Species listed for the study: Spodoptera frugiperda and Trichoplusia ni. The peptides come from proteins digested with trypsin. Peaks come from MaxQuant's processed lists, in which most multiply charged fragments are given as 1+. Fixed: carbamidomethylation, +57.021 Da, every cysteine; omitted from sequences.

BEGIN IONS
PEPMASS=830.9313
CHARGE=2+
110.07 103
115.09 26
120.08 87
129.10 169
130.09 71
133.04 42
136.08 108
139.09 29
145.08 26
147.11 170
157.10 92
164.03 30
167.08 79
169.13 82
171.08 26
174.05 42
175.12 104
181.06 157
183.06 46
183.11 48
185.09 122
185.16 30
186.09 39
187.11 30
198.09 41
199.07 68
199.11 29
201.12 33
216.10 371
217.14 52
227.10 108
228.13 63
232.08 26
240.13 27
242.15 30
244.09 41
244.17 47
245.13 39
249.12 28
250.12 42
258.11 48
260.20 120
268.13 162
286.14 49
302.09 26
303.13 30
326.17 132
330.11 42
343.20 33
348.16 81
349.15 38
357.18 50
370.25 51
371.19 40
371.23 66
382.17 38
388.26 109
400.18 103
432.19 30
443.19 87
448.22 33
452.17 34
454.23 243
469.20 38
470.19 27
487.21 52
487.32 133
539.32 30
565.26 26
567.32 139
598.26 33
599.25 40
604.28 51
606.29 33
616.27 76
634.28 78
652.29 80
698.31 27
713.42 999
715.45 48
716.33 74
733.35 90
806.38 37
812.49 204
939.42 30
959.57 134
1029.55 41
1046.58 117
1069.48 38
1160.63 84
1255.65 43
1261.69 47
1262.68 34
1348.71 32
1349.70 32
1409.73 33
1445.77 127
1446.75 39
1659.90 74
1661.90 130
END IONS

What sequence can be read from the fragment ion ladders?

Charge 2+ and m/z 830.9313 put the neutral mass of the precursor at 1659.848 Da.

Take water plus a proton (19.018) as the start and read the y series from the C-terminus:
y1 147.11: +128.09 = K
y2 260.20: +113.09 = L/I
y3 388.26: +128.06 = Q
y4 487.32: +99.06 = V
y6 713.42: +226.10 = a gap (could be E + P, in either order)
y7 812.49: +99.07 = V
y9 1046.58: +234.09 = a gap (could be A + Y, or F + S, in either order)
y10 1160.63: +114.05 = N
y11 1261.69: +101.06 = T
y12 1348.71: +87.02 = S
y13 1445.77: +97.06 = P
Taking the last y ion from MH+ leaves 215.09 = a gap (could be N + T, or Q + S, in either order)

b ladder (N-terminus first), start = proton (1.007):
b2 216.10: +215.09 = a gap (could be N + T, or Q + S, in either order)
b4 400.18: +184.08 = a gap (could be P + S, in either order)

From these steps alone: [215.09]PSTN[234.09]V[226.10]VQLK. L is written for L/I.

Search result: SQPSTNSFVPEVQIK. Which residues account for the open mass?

215.09: SQ, 215.091 by calculation
234.09: SF, 234.100 by calculation
226.10: PE, 226.095 by calculation
Peptide mass: 1659.847 Da (calculated).

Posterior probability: 99%
Marked peaks: 713.42 y6, 216.10 b2, 454.23 PEVQ internal, 812.49 y7, 147.11 y1, 129.10 y1-H2O, 268.13 PST-H2O internal, 567.32 PEVQI internal, 487.32 y4, 326.17 VPE internal, 1445.77 y13, 185.09 PS internal, 260.20 y2, 1046.58 y9, 388.26 y3, 227.10 PE internal, 400.18 b4, 157.10 PS-CO internal, 120.08 Imm-F, 1160.63 y10, 167.08 PS-H2O internal, 634.28 PSTNSF internal, 130.09 y1-NH3, 199.07 b2-NH3, 371.23 y3-NH3, 228.13 VQ internal, 487.21 PSTNS internal, 370.25 y3-H2O, 357.18 EVQ internal, 286.14 PST internal, 1261.69 y11, 1029.55 y9-NH3, 198.09 b2-H2O, 382.17 b4-H2O, 349.15 NSF internal, 448.22 NSFV internal, 1348.71 y12, 303.13 STN internal, 242.15 QI internal, 199.11 PE-CO internal